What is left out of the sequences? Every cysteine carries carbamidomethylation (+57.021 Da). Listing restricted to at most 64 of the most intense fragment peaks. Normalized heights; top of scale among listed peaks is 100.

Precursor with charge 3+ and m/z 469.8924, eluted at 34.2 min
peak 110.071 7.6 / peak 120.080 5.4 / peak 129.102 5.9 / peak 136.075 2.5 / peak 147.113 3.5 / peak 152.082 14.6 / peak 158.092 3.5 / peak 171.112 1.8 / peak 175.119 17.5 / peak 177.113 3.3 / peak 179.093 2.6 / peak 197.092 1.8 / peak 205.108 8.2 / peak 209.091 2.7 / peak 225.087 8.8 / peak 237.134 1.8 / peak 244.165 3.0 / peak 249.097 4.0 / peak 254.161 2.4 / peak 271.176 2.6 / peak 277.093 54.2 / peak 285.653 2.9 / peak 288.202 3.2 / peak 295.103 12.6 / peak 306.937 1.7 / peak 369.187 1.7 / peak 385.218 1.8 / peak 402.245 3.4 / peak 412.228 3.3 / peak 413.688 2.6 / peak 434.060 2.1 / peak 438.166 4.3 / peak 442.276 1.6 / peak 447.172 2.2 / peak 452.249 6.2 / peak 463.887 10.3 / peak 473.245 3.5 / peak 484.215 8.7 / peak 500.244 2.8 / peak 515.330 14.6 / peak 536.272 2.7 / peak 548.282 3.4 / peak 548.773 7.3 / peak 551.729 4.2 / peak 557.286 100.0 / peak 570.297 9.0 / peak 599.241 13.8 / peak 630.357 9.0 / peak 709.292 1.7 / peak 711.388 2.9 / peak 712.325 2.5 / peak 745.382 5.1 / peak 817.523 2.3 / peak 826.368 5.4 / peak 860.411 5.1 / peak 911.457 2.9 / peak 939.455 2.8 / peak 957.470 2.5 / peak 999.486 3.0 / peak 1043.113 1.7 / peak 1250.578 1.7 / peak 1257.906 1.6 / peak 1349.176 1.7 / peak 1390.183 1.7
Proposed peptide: [Acetyl]-HDPRDDDLNLR
Conf.: firm, 99%
Modifications: acetylation on the N-terminus | Calculated mass: 1406.6539 Da | Error: +1.1 ppm | Matched intensity: 73% | Backbone bonds with an ion: 8 of 10 | Source protein: Collagen alpha-2(VI) chain (COL6A2, P12110) | Species: Homo sapiens | Measured neutral mass: 1406.655 Da
Peak assignments: immonium H 110.071, a1 152.082, y1-NH3 158.092, y1 175.119, int PR 254.161, y2-NH3 271.176, b2-H2O 277.093, y2 288.202, b2 295.103, int DPR 369.187, y3-NH3 385.218, y3 402.245, b7-H2O^2+ 438.166, b7^2+ 447.172, precursor-H2O^3+ 463.887, int DPRD 484.215, y8-NH3^2+ 500.244, y4 515.330, y9-H2O^2+ 548.282, y9-NH3^2+ 548.773, b9-H2O^2+ 551.729, y9^2+ 557.286, int PRDDD 599.241, y5 630.357, int PRDDDL 712.325, y6 745.382, y7 860.411, y8-NH3 999.486

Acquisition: Sampled organism(s): Homo sapiens. The sample: clinical group: histologically normal; time: adult; material: testis; extract: SDS-PAGE gel protein fractionation; method: gel fractionation, LTQ Orbitrap Elite; fraction: 06. Proteins were proteolysed with trypsin. These are HCD spectra.